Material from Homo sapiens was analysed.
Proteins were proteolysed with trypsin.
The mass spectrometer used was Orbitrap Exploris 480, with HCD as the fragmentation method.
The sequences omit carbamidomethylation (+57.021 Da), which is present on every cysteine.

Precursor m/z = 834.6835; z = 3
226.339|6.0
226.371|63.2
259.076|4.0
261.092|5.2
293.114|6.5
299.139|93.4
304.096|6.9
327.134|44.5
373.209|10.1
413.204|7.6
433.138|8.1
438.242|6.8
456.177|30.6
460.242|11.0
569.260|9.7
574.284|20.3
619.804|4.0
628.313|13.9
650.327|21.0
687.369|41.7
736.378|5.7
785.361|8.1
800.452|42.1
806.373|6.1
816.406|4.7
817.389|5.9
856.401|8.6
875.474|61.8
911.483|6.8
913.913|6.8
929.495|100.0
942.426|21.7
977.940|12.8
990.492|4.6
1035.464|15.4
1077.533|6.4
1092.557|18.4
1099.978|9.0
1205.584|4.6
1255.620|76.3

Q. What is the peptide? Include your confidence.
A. N[Deamidated]GMEDAGDTEEFQSDPKPSQYR
Confidence: 95%
Alternative assignments: none in contention

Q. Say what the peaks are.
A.
y5 650.327
y7 875.474
y7++ 438.242
y8 990.492
y9 1077.533
y10 1205.584
y14++ 856.401
y15++ 913.913
y16++ 942.426
y17++ 977.940
y18++ 1035.464
y19++ 1099.978
b3 304.096
b4 433.138